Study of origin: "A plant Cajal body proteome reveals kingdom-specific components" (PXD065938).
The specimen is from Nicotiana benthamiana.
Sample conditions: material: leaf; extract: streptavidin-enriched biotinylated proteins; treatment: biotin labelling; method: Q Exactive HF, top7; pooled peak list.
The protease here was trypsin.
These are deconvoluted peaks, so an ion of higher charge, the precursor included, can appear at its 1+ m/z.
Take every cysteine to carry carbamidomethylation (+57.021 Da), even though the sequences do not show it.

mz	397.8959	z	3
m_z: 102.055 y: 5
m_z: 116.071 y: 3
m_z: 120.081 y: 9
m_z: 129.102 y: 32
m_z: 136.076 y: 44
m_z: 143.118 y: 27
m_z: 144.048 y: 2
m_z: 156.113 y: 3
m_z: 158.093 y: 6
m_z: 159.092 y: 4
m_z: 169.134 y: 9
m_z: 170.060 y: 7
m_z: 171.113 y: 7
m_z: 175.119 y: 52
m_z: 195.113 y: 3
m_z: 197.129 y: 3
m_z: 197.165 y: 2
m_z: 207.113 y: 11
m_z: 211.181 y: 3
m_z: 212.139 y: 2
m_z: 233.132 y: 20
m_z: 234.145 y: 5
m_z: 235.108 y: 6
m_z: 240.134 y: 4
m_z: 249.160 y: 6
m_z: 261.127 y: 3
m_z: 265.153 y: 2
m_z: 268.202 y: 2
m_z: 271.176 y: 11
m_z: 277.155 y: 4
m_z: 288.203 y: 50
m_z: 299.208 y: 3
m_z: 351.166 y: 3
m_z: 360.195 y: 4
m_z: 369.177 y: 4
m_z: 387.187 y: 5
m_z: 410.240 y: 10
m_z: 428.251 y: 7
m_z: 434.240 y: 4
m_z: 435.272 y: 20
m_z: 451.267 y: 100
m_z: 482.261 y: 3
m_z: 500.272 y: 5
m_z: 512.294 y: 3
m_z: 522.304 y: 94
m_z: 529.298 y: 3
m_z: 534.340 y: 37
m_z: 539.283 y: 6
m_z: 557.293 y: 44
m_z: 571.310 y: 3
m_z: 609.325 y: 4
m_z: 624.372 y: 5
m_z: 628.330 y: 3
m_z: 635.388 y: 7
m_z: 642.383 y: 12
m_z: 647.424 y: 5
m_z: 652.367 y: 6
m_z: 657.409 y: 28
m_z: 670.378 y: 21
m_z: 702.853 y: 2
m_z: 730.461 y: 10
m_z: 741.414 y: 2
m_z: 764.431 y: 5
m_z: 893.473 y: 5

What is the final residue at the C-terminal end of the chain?
R, that is, arginine.

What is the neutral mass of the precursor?
Applying (m/z − 1.00728) × 3 yields 1190.666 Da.

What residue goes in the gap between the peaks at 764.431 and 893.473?
gap=129.042; residue=glutamate (E); residue mass=129.043

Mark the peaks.
y1 +R	175.119
y2 +L	288.203
y3 +Y	451.267
y4 +A	522.304
y5 +L	635.388
y6 +E	764.431
y7 +E	893.473
b2 +GL	171.113
b3 +K	299.208
b4 +E	428.251
b5 +E	557.293
b6 +L	670.378
b7 +A	741.414
y1-17	158.093
y2-17	271.176
y3-17	434.240
b4-18	410.240
b5-18	539.283
b6-18	652.367
a2	143.118
a5	529.298
a6	642.383
internal-AY-28	207.113
internal-AY	235.108
internal-YL-28	249.160
internal-YL	277.155
internal-KEE-18	369.177
internal-KEE	387.187
internal-LKEE	500.272
imm(E)	102.055
imm(Y)	136.076

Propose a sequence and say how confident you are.
GLKEELAYLR - 99%

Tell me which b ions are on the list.
b2, b3, b4, b5, b6 and b7.

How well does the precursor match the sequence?
The mass error is 0.0 ppm, as the calculated m/z is 397.8959.